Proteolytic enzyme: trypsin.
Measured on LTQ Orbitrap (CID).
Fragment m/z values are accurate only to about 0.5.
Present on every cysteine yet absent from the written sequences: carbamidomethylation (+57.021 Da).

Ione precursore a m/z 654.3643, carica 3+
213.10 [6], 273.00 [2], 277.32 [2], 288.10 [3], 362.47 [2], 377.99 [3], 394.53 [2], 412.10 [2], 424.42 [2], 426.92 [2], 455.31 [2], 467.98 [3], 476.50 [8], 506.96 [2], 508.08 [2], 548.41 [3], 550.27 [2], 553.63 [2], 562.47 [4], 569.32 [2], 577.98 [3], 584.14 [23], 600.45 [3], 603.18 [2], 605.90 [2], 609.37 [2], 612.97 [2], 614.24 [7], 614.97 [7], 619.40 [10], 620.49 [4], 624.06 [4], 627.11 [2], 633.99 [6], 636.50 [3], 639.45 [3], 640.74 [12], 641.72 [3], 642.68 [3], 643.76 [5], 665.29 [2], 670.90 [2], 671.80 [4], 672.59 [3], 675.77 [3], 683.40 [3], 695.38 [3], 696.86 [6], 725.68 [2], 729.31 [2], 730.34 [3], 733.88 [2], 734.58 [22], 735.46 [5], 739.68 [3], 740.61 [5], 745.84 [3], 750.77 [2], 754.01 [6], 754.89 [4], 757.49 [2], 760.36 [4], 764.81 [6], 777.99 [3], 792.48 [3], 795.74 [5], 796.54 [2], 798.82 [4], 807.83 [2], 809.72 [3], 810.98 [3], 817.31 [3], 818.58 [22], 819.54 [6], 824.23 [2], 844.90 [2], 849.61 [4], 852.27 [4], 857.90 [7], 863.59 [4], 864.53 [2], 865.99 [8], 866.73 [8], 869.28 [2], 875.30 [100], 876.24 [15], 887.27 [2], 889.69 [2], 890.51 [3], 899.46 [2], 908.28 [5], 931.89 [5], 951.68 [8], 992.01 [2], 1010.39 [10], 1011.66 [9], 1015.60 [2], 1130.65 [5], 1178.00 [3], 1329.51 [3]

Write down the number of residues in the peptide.
It contains 17 residues.

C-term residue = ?
Lysine (K).

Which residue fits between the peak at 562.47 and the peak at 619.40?
The separation is 56.93, consistent with glycine (G) at residue mass 57.02.

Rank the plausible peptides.
VLLENLLRFEDGQSVTK
Est. probability: 99%

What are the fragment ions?
562.47 [y5], 619.40 [y6], 734.58 [y7], 863.59 [y8], 1010.39 [y9], 584.14 [y10²⁺], 640.74 [y11²⁺], 754.01 [y13²⁺], 818.58 [y14²⁺], 875.30 [y15²⁺], 213.10 [b2], 951.68 [b8], 476.50 [b8²⁺], 620.49 [y6 M+1], 735.46 [y7 M+1], 864.53 [y8 M+1]

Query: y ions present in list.
y5, y6, y7, y8, y9, y10, y11, y13, y14 and y15.

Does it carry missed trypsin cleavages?
1 missed, following R8.

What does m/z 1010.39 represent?
That's y9 at m/z 1010.39, in other words the last 9 residues (FEDGQSVTK), charge 1+.